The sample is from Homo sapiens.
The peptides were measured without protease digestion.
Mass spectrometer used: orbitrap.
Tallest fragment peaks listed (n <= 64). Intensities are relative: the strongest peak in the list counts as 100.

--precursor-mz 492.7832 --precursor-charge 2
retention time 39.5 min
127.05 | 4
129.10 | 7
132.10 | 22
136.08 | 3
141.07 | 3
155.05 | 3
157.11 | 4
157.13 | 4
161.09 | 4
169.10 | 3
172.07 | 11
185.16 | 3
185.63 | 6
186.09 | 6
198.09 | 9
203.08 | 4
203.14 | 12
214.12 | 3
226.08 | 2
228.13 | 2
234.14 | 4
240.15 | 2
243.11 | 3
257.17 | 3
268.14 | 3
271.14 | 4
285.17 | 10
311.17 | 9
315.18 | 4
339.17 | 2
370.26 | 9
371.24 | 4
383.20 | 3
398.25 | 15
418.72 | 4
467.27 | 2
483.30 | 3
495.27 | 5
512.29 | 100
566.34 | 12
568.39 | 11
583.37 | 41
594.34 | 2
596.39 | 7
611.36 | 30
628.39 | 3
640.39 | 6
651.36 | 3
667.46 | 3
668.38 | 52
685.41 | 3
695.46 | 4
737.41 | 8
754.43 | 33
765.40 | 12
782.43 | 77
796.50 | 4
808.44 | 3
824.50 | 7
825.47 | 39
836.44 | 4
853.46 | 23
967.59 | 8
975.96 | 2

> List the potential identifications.
1. RQINVGNAL - 99%

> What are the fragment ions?
132.10 (y1) | 172.07 (GN internal) | 186.09 (NA internal) | 203.14 (y2) | 214.12 (NV internal) | 228.13 (IN internal) | 243.11 (GNA internal) | 257.17 (a2) | 268.14 (b2-NH3) | 271.14 (NVG internal) | 285.17 (b2) | 370.26 (a3) | 383.20 (b7-NH3++) | 398.25 (b3) | 418.72 (b8-NH3++) | 495.27 (b4-NH3) | 512.29 (b4) | 583.37 (a5) | 594.34 (b5-NH3) | 611.36 (b5) | 640.39 (a6) | 651.36 (b6-NH3) | 668.38 (b6) | 754.43 (a7) | 765.40 (b7-NH3) | 782.43 (b7) | 825.47 (a8) | 836.44 (b8-NH3) | 853.46 (b8)

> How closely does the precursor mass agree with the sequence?
The m/z calculates to 492.7829, so the error is +0.6 ppm.

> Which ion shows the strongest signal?
m/z 512.29 is labelled b4, which refers to the first 4 residues (RQIN), charge 1+.

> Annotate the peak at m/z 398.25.
You are looking at b3 at m/z 398.25, which corresponds to the first 3 residues (RQI), charge 1+.

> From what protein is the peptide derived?
Collagen alpha-3(VI) chain (COL6A3, P12111), residues 1308 to 1316.